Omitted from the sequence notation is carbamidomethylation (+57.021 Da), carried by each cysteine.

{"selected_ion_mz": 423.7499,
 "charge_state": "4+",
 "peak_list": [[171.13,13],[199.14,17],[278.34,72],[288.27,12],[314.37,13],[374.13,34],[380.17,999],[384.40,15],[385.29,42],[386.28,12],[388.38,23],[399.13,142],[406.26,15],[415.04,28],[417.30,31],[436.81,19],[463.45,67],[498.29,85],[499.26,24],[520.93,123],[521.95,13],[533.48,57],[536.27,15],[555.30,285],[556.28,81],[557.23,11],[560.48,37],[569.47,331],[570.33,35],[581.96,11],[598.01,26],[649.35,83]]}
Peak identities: {"417.30": "y3", "463.45": "y8^2+", "520.93": "y9^2+", "569.47": "y10^2+", "380.17": "y10^3+", "598.01": "y11^2+", "385.29": "b3", "498.29": "b4", "555.30": "b5", "278.34": "b5^2+", "533.48": "b10^2+", "560.48": "y10-18^2+", "399.13": "y11^3+ or y3-18", "386.28": "b3 iso1", "499.26": "b4 iso1", "556.28": "b5 iso1"}
ID: RIDLGPDGKLPLEIR [99%]
Molecular formula: C75H130N22O22; Cleavages seen: 7 of 14; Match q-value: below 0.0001; Order not shown by the fragments: R1-D3, G8-L10, P11-L12, E13-R15

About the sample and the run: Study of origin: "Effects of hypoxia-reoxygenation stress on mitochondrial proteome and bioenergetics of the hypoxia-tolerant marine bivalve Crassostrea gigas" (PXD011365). organism=Magallana gigas. Sample details: material: gill mitochondria; extract: phosphoprotein-enriched mitochondrial proteins. Digest: trypsin. Fragment tolerance: 0.5 m/z.